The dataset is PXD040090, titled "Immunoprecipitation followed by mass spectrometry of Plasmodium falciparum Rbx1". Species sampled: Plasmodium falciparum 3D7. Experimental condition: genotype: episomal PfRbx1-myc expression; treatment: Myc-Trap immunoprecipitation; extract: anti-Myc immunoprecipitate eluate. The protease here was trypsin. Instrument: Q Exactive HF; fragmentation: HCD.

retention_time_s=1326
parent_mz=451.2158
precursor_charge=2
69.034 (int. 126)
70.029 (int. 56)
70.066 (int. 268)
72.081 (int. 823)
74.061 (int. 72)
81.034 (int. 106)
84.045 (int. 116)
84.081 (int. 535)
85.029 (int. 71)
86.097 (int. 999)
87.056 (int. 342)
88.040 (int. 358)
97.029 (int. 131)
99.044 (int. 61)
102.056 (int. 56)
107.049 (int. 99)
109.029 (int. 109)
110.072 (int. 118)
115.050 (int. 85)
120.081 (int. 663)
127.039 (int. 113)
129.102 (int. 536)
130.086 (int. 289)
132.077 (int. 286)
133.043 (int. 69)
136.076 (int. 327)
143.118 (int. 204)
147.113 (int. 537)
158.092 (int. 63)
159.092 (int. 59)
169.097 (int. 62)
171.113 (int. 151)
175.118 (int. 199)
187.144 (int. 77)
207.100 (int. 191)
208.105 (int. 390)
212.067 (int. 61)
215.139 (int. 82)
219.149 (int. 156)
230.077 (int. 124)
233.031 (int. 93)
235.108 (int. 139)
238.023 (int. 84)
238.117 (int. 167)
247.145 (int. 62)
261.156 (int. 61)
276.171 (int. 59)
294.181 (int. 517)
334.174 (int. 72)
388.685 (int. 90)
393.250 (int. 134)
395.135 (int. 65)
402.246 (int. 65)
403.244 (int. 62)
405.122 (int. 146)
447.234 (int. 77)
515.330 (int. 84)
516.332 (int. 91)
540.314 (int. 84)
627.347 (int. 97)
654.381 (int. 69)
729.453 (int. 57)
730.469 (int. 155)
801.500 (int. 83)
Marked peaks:
y1 +K	147.113
y2 +F	294.181
y3 +V	393.250
y4 +F	540.314
y5 +S	627.347
y1-H2O	129.102
y1-NH3	130.086
y2-H2O	276.171
a1	87.056
internal SFV	334.174
internal C[Carbamidomethyl]SF	395.135
Imm-V	72.081
Imm-K-NH3	84.081
Imm-F	120.081
Imm-C(cam)	133.043
Potential peptides:
  NC[Carbamidomethyl]SFVFK [0.98]
Explained intensity: 41% | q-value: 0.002 | Species: Plasmodium falciparum | Precursor neutral mass: 900.417 Da